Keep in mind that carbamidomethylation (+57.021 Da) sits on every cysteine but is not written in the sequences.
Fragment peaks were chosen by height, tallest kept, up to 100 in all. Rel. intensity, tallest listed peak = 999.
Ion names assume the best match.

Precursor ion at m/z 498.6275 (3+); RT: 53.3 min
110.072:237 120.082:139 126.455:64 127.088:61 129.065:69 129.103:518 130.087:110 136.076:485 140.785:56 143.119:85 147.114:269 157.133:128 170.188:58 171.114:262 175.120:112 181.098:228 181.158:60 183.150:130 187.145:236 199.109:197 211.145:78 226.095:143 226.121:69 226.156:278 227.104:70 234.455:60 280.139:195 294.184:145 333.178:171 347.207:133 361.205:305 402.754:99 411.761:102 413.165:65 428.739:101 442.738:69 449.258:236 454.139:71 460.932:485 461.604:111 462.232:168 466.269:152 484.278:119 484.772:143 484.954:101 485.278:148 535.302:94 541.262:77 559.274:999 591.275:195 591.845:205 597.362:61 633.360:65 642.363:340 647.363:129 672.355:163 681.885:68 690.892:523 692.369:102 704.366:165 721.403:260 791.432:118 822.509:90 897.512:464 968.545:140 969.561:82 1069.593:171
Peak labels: y1-H2O+ 129.103 | y1-NH3+ 130.087 | y1+ 147.114 | PT-CO internal 171.114 | PT-H2O internal 181.098 | a2+ 183.150 | PT internal 199.109 | b2+ 211.145 | PK internal 226.156 | PE internal 227.104 | y5++ 280.139 | b3-H2O+ 294.184 | y3+ 333.178 | b8-H2O++ 402.754 | b8++ 411.761 | y8++ 449.258 | y13+++ 460.932 | PTLTA internal 484.278 | y9++ 484.772 | y9++ isotope 485.278 | y10++ 535.302 | y5-H2O+ 541.262 | y5+ 559.274 | y11++ 591.845 | b6+ 597.362 | y12-H2O++ 633.360 | y12++ 642.363 | y6+ 672.355 | y13-H2O++ 681.885 | y13++ 690.892 | b8+ 822.509 | y8+ 897.512 | y9+ 968.545 | y10+ 1069.593
Likeliest peptide: IPTLTAPKIPEGEK [0.99]
Mods: none | Elemental formula: C68H116N16O21 | Calculated monoisotopic mass: 1492.8501 Da | Precursor mass error: +7.1 ppm | Bonds covered: 10 of 13 | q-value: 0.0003 | From protein: Troponin T, fast skeletal muscle (TNNT3, A0ABM5FL80) | Observed mass: 1492.861 Da | Order taken from the database: P7-K8, P10-E11, G12-E13

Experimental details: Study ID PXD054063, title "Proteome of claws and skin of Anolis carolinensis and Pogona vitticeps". Organisms in this study: Anolis carolinensis and Pogona vitticeps. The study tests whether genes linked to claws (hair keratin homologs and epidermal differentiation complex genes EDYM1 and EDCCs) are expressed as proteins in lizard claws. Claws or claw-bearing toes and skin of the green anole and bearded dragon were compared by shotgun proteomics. Experimental condition: material: back skin. Protease: trypsin. Fragmentation by HCD; spectra measured on Orbitrap Exploris 480.